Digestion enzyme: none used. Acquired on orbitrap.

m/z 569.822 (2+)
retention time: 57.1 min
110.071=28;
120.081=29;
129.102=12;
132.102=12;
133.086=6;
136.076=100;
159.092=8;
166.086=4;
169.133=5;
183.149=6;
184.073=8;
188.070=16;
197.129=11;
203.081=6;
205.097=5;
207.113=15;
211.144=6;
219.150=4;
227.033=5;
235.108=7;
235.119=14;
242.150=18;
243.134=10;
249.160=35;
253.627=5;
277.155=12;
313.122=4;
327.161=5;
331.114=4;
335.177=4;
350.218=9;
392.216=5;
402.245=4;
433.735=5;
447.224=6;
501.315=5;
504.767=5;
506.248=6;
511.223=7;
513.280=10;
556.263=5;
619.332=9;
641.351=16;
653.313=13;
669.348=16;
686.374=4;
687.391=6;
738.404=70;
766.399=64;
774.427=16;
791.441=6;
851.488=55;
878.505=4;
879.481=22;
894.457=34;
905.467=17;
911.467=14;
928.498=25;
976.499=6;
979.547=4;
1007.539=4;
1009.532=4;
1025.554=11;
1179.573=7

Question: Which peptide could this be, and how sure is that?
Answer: LPHRDFLQI
ID confidence: 99%

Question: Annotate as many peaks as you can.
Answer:
738.404 a6+
766.399 b6+
851.488 a7+
120.081 imm. F
110.071 imm. H
928.498 y7+
879.481 b7+
242.150 y2-H2O+
911.467 y7-NH3+
653.313 internal-PHRDF
132.102 y1+
1025.554 y8+
243.134 y2-NH3+
513.280 y8++
619.332 b5+
791.441 y6+
183.149 a2+
506.248 internal-PHRD
211.144 b2+
556.263 internal-HRDF
504.767 y8-NH3++
1007.539 b8+
979.547 a8+

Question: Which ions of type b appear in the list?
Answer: b2, b5, b6, b7 and b8.